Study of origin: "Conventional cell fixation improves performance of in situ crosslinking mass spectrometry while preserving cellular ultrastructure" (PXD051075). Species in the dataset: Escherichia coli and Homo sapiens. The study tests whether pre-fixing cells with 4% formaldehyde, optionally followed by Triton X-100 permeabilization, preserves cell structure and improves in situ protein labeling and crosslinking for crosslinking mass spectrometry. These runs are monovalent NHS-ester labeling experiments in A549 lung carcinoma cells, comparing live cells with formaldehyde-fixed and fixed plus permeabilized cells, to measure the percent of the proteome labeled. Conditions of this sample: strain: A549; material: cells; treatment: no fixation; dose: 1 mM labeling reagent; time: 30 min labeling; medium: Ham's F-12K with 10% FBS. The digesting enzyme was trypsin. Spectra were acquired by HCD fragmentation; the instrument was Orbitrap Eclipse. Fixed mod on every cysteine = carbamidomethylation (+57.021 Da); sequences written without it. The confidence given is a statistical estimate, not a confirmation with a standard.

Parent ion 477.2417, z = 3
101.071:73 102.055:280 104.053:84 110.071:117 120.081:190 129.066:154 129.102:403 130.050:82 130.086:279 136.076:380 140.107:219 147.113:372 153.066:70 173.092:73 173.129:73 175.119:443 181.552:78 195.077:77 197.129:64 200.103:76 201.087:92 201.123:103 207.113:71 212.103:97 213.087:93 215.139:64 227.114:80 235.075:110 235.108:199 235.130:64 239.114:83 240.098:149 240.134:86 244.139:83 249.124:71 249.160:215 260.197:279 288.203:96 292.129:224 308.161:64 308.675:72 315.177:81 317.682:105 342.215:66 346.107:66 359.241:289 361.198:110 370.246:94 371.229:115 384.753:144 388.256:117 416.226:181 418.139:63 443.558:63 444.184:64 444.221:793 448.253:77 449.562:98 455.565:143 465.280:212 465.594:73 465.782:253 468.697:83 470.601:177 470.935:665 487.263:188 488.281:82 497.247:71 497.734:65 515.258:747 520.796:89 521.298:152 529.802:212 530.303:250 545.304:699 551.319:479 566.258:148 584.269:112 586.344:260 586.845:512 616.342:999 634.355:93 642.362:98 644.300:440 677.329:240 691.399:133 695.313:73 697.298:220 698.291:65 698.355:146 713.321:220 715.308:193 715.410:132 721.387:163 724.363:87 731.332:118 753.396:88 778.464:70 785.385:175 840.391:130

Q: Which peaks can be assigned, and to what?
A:
y1: 175.119
y2: 359.241
y3: 488.281
y4: 545.304
y5: 616.342
y5^2: 308.675
y6: 715.410
b5: 584.269
b6: 715.308
y2-17: 342.215
b2-18: 240.134
b5-18: 566.258
b6-18: 697.298
a1: 102.055
imm M: 104.053

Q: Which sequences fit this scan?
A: EKNPDMVAGEK[+56.0262]R, fairly high, 90%

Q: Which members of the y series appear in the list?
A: y1, y2, y3, y4, y5 and y6.

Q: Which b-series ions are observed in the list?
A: b5 and b6.

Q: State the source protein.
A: Eukaryotic translation initiation factor 2 subunit 2 (EIF2S2, P20042, Homo sapiens), residues 189 to 200.

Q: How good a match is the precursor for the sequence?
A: m/z (calc) = 477.2416; error = +0.1 ppm.